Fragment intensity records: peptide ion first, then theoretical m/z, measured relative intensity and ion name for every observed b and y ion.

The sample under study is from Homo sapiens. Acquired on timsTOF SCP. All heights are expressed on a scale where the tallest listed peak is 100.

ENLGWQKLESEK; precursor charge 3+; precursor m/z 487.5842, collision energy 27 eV
1) 303.161  94 <y5^2>
2) 363.187  100 <y3>
3) 431.237  95 <y7^2>
4) 492.230  60 <y4>
5) 524.277  98 <y8^2>
6) 552.788  94 <y9^2>
7) 600.278  41 <b5>
8) 605.314  39 <y5>
9) 609.330  68 <y10^2>
10) 666.351  71 <y11^2>
11) 733.409  68 <y6>
12) 861.468  86 <y7>
13) 1104.568  71 <y9>

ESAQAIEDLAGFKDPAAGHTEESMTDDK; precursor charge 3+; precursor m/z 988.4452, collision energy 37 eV
1) 416.178  43 <b4>
2) 487.215  51 <b5>
3) 600.299  91 <b6>
4) 729.341  82 <b7>
5) 738.354  57 <b14^2>
6) 886.429  56 <b18^2>
7) 954.372  36 <y8>
8) 954.958  100 <b19^2>
9) 1055.420  25 <y9>

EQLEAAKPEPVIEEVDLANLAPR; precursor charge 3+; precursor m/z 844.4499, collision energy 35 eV
1) 272.172  100 <y2>
2) 343.209  16 <y3>
3) 456.293  96 <y4>
4) 570.336  92 <y5>
5) 641.373  71 <y6>
6) 754.457  41 <y7>
7) 869.484  64 <y8>
8) 968.552  56 <y9>
9) 981.507  43 <b18^2>
10) 1081.079  49 <y20^2>

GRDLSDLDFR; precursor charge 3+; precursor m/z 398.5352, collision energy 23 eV
1) 322.187  100 <y2>
2) 329.157  61 <b3>
3) 437.214  73 <y3>
4) 442.241  65 <b4>
5) 529.273  89 <b5>
6) 644.300  45 <b6>
7) 752.357  81 <y6>

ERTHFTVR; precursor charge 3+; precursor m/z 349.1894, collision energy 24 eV
1) 262.632  93 <b4^2>
2) 274.187  85 <y2>
3) 286.151  38 <b2>
4) 336.167  74 <b5^2>
5) 375.235  56 <y3>
6) 380.709  38 <y6^2>
7) 387.199  100 <b3>
8) 522.303  57 <y4>
9) 524.258  78 <b4>

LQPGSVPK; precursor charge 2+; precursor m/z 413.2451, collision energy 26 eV
1) 242.150  35 <b2>
2) 244.166  33 <y2>
3) 343.234  30 <y3>
4) 430.266  24 <y4>
5) 487.287  5 <y5>
6) 584.340  100 <y6>
7) 679.377  15 <b7>

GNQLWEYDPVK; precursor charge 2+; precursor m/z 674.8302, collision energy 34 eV
1) 300.130  83 <b3>
2) 343.234  100 <y3>
3) 413.214  53 <b4>
4) 458.261  56 <y4>
5) 621.324  42 <y5>
6) 750.367  72 <y6>
7) 936.446  89 <y7>
8) 1006.427  69 <b8>
9) 1049.530  54 <y8>
10) 1177.589  13 <y9>

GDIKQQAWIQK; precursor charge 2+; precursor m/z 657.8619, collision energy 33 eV
1) 275.171  94 <y2>
2) 574.335  50 <y4>
3) 741.389  100 <b7>
4) 901.489  22 <y7>
5) 1029.584  56 <y8>
6) 1040.552  20 <b9>

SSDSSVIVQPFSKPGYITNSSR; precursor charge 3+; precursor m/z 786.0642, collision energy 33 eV
1) 290.098  59 <b3>
2) 377.130  60 <b4>
3) 561.799  92 <y10^2>
4) 563.231  59 <b6>
5) 564.274  61 <y5>
6) 605.315  76 <y11^2>
7) 676.315  33 <b7>
8) 681.849  75 <b13^2>
9) 727.375  62 <y13^2>
10) 791.405  100 <y14^2>
11) 840.939  61 <y15^2>
12) 897.442  41 <y8>
13) 897.481  88 <y16^2>
14) 990.531  42 <y18^2>

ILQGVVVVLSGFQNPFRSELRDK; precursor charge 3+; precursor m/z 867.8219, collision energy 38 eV
1) 355.234  53 <b3>
2) 412.255  53 <b4>
3) 511.324  52 <b5>
4) 610.392  79 <b6>
5) 660.367  44 <y5>
6) 709.461  44 <b7>
7) 797.410  73 <y13^2>
8) 808.529  38 <b8>
9) 840.926  73 <y14^2>
10) 897.468  80 <y15^2>
11) 921.613  45 <b9>
12) 947.003  100 <y16^2>
13) 996.537  72 <y17^2>
14) 1046.071  35 <y18^2>
15) 1244.687  45 <y22^2>

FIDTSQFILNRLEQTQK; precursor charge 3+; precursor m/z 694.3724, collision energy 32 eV
1) 261.160  54 <b2>
2) 376.187  50 <b3>
3) 376.219  34 <y3>
4) 477.234  22 <b4>
5) 504.278  50 <y4>
6) 508.778  47 <y8^2>
7) 564.266  15 <b5>
8) 565.320  5 <y9^2>
9) 621.862  53 <y10^2>
10) 692.325  28 <b6>
11) 695.396  51 <y11^2>
12) 759.425  73 <y12^2>
13) 789.420  65 <b13^2>
14) 802.941  95 <y13^2>
15) 853.449  6 <b14^2>
16) 853.465  30 <y14^2>
17) 903.973  50 <b15^2>
18) 910.979  100 <y15^2>
19) 952.477  29 <b8>
20) 967.521  22 <y16^2>
21) 968.002  54 <b16^2>
22) 1016.548  11 <y8>